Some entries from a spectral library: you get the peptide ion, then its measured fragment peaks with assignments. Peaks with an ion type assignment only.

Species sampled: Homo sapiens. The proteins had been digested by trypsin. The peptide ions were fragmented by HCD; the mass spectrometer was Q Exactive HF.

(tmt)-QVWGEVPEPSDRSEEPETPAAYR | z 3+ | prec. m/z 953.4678
112.087 6 imm(R-NH3)
136.076 18 imm(Y)
141.102 9 int PA-CO
158.092 12 y1-NH3+
159.092 9 imm(W)
169.097 14 int PA
175.119 48 y1+
199.108 10 int TP
227.103 15 int PE
230.170 75 tag ion
240.134 13 int PAA
321.156 10 y2-NH3+
330.234 31 a1+
358.229 100 b1+
373.151 8 int WGE
429.302 15 a2+
457.297 59 b2+
560.283 7 y5-NH3+
577.310 21 y5+
643.377 20 b3+
678.357 25 y6+
700.398 18 b4+
703.338 25 y12++
801.445 17 a5+
829.440 68 b5+
852.894 37 y15++
900.513 8 a6+
904.452 60 y8+
928.509 38 b6+
965.942 7 y17++
966.445 10 y17++ iso1
1015.479 12 y18++
1017.485 13 b16-H2O++
1033.495 15 y9+
1154.605 10 b8+
1162.539 7 y10+
1201.544 11 y21++
1249.571 14 y11+
Confidence: secure, 99%

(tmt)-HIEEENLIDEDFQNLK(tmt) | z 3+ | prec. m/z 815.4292
110.072 9 imm(H)
120.081 41 imm(F)
226.082 8 int EN-H2O
229.118 12 int ID
230.170 83 tag ion
244.093 8 int EN
245.077 15 int DE
305.182 8 b3++
339.234 9 a1+
357.177 7 int ENL
360.104 16 int DED
367.229 45 b1+
369.703 27 b4++
376.276 100 y1+
425.218 8 b5-H2O++
434.224 23 b5++
480.313 31 b2+
482.241 13 b6-H2O++
489.360 38 y2+
491.245 52 b6++
547.788 14 b7++
586.375 7 y3-NH3+
603.403 40 y3+
609.356 37 b3+
710.403 6 a4+
714.433 12 y4-NH3+
731.461 17 y4+
738.398 26 b4+
867.440 34 b5+
878.527 8 y5+
953.489 7 a6+
981.483 56 b6+
993.556 7 y6+
1066.572 9 a7+
1094.567 19 b7+
Confidence: secure, 99%